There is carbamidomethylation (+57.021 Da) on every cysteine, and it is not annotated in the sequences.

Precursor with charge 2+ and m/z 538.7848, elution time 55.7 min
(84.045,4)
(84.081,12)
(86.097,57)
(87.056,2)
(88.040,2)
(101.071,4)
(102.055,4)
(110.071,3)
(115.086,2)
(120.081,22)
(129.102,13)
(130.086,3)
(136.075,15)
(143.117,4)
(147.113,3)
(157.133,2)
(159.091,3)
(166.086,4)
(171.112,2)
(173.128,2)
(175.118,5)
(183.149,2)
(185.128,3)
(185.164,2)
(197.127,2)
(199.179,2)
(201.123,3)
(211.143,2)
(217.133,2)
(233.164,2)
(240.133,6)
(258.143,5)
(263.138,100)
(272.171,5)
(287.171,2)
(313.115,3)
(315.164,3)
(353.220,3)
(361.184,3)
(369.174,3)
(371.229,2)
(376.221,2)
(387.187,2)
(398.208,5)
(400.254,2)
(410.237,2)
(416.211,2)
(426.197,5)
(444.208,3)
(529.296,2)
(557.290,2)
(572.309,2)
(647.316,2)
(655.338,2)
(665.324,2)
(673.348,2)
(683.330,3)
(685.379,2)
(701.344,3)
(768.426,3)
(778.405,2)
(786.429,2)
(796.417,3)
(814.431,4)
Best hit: EKEGSGLLPF (prob. 99%)
PTMs: none | Molecular formula: C49H77N11O16 | Calculated monoisotopic mass: 1075.5550 Da | Mass error: +0.1 ppm | Intensity explained: 69% | Bonds covered: 6 of 9 | From protein: Uncharacterized protein (PTTT1_LOCUS38348, A0A8J9SCZ0) | Residues: 215-224
Peaks accounted for: 84.045 = immonium E-H2O; 84.081 = immonium K-NH3; 86.097 = immonium L/I; 102.055 = a1; 120.081 = immonium F; 143.117 = int GL-CO; 166.086 = y1; 171.112 = int GL; 183.149 = int LP-CO; 211.143 = int LP; 240.133 = b2-H2O; 258.143 = b2; 263.138 = y2; 315.164 = int KEG; 369.174 = b3-H2O; 371.229 = int SGLL; 376.221 = y3; 387.187 = b3; 416.211 = a4; 426.197 = b4-H2O; 444.208 = b4; 673.348 = a7; 683.330 = b7-H2O; 701.344 = b7; 786.429 = a8; 796.417 = b8-H2O; 814.431 = b8

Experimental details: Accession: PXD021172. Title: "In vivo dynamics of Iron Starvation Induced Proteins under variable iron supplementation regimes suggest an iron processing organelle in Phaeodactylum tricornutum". This one is from Phaeodactylum tricornutum. Sample details: material: cells. Proteins were subjected to digestion with trypsin. Acquired on Q Exactive Plus.